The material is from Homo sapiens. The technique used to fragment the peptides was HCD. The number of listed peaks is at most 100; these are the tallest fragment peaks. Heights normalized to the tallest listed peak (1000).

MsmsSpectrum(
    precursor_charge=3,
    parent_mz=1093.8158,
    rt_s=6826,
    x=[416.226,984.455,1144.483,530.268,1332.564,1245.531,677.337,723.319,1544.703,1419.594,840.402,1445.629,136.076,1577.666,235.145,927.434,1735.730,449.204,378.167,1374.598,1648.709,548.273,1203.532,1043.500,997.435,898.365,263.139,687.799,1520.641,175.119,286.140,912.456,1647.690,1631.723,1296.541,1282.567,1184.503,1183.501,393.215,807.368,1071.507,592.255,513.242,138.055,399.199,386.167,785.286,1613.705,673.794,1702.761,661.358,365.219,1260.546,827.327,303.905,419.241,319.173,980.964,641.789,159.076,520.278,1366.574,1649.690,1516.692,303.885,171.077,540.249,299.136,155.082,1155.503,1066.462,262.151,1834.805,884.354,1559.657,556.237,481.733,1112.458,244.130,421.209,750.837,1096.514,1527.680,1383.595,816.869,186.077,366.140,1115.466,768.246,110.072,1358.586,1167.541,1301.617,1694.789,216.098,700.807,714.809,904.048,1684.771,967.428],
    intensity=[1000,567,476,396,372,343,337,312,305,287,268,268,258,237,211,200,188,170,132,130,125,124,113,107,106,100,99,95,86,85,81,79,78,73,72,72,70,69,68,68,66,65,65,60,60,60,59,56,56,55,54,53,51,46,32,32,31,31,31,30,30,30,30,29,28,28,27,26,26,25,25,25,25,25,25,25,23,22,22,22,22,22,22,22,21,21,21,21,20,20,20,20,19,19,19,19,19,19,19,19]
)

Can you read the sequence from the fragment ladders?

With m/z 1093.8158 and charge 3+, the precursor has a neutral mass of 3278.426 Da.

y fragments, read from the C-terminus, starting with one water and one proton (19.018):
y1 175.119: +156.101 = R
y2 262.151: +87.032 = S
y3 319.173: +57.022 = G
y4 416.226: +97.053 = P
y5 530.268: +114.042 = N
y6 677.337: +147.069 = F
y7 840.402: +163.065 = Y
y8 927.434: +87.032 = S
y9 984.455: +57.021 = G
y10 1144.483: +160.028 = C(+57.02)
y11 1245.531: +101.048 = T
y12 1332.564: +87.033 = S
y13 1419.594: +87.030 = S
y14 1520.641: +101.047 = T
y15 1577.666: +57.025 = G
y16 1648.709: +71.043 = A
y17 1735.730: +87.021 = S
y18 1834.805: +99.075 = V
The last y ion falls 1444.63 short of MH+, which corresponds to residues left unassigned

The b series goes from the N-terminus, and its starting value is a proton (1.007):
b2 263.139: +262.132 = a gap that could be V + Y
b3 378.167: +115.028 = D
b4 449.204: +71.037 = A
b5 548.273: +99.069 = V
b6 661.358: +113.085 = L/I
b8 912.456: +251.098 = a gap that could be H + N
b9 1043.500: +131.044 = M
b10 1203.532: +160.032 = C(+57.02)
b11 1260.546: +57.014 = G
b12 1374.598: +114.052 = N
b13 1445.629: +71.031 = A
b14 1544.703: +99.074 = V
b15 1631.723: +87.020 = S
b16 1702.761: +71.038 = A

Together the steps give [gap 262.132]DAVL[gap 251.098]MC(+57.02)GNAVSAGTSSTC(+57.02)GSYFNPGSR, with each open stretch written as its mass. Read L as L or I.

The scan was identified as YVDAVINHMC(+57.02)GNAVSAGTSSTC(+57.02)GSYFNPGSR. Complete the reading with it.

262.132: YV, 262.132 by calculation
251.098: NH, 251.102 by calculation
Calculated mass 3278.418 Da; observed 3278.426 Da.

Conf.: 0.99
Peak identities: 110.07 -> imm. H, 136.08 -> imm. Y, 155.08 -> PG internal, 159.08 -> SA internal, 175.12 -> y1, 216.10 -> SAG internal, 235.15 -> a2, 262.15 -> y2, 263.14 -> b2, 286.14 -> VDA internal, 319.17 -> y3, 378.17 -> b3, 399.20 -> y4-NH3, 416.23 -> y4, 421.21 -> a4, 449.20 -> b4, 513.24 -> y5-NH3, 520.28 -> a5, 530.27 -> y5, 548.27 -> b5, 661.36 -> b6, 677.34 -> y6, 687.80 -> b12^2, 714.81 -> b13-NH3^2, 723.32 -> b13^2, 807.37 -> b15-H2O^2, 840.40 -> y7, 912.46 -> b8, 927.43 -> y8, 967.43 -> y9-NH3, 984.46 -> y9, 1043.50 -> b9, 1144.48 -> y10, 1184.50 -> y23^2, 1203.53 -> b10, 1245.53 -> y11, 1260.55 -> b11, 1332.56 -> y12, 1366.57 -> y26^2, 1374.60 -> b12, 1419.59 -> y13, 1445.63 -> b13, 1520.64 -> y14, 1527.68 -> b14-NH3, 1544.70 -> b14, 1559.66 -> y15-H2O, 1577.67 -> y15, 1613.71 -> b15-H2O, 1631.72 -> b15, 1648.71 -> y16, 1684.77 -> b16-H2O, 1702.76 -> b16, 1735.73 -> y17, 1834.81 -> y18